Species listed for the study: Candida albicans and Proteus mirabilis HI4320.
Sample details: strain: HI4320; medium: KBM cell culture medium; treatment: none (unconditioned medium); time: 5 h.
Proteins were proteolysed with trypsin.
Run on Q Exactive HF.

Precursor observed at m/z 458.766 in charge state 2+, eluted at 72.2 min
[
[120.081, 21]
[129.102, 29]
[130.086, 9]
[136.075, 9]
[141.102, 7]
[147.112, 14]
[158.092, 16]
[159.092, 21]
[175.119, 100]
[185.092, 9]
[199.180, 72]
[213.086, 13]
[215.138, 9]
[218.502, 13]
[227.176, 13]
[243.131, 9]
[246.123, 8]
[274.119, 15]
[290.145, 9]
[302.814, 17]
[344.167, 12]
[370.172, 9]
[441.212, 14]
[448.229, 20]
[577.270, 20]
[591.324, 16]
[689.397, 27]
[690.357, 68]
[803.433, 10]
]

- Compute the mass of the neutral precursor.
  In daltons, 915.517, from (m/z − 1.00728) × 2.

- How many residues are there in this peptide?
  A total of 7 residues.

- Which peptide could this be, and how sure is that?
  * LILESWR (99%)

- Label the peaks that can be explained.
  [(158.092, "y1-NH3"), (159.092, "immonium W"), (175.119, "y1"), (199.180, "a2"), (215.138, "internal LE-CO"), (227.176, "b2"), (243.131, "internal LE"), (246.123, "internal SW-CO"), (274.119, "internal SW"), (344.167, "y2-NH3"), (448.229, "y3"), (577.270, "y4"), (690.357, "y5"), (803.433, "y6")]

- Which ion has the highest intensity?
  The ion y1 accounts for m/z 175.119: the last residue (R), charge 1+.